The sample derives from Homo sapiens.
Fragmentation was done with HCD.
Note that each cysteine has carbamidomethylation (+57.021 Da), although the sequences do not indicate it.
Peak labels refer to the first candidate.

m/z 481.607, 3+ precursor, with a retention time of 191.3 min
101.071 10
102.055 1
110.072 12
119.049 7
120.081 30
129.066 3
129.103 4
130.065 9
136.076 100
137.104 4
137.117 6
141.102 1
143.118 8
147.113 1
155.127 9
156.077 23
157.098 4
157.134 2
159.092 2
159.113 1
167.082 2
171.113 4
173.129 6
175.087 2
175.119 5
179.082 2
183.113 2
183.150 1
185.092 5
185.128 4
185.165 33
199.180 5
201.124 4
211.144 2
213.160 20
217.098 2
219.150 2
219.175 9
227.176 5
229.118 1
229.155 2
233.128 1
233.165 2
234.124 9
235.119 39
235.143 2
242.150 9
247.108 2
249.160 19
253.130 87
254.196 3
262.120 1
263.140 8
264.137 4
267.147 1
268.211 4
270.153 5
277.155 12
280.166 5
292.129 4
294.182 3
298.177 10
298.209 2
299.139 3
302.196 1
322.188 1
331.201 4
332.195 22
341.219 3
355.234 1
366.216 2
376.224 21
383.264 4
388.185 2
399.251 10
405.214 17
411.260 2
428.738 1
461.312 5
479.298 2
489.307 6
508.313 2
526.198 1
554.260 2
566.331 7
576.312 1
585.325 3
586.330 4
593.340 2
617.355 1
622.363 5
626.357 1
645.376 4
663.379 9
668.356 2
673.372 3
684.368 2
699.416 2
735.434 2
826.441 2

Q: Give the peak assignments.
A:
y1: 156.077
y2: 253.130
y3: 366.216
y4: 479.298
y5: 566.331
y6: 663.379
y6++: 332.195
y7: 826.441
b2: 213.160
b3: 376.224
b4: 489.307
y2-H2O: 235.119
y6-H2O: 645.376
a2: 185.165
a4: 461.312
PS-CO internal: 157.098
PS-H2O internal: 167.082
SL-CO internal: 173.129
SL-H2O internal: 183.113
IP-CO internal: 183.150
PS internal: 185.092
LI-CO internal: 199.180
SL internal: 201.124
IP internal: 211.144
LI internal: 227.176
VY-CO internal: 235.143
LQ internal: 242.150
YL-CO internal: 249.160
VY internal: 263.140
QY-CO internal: 264.137
YL internal: 277.155
PSL-H2O internal: 280.166
QY internal: 292.129
PSL internal: 298.177
YLQ internal: 405.214
PSLI internal: 411.260
PSLIP internal: 508.313
imm. Q: 101.071
imm. H: 110.072
imm. Y: 136.076

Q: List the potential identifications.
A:
1. IVYLQYPSLIPH, 99%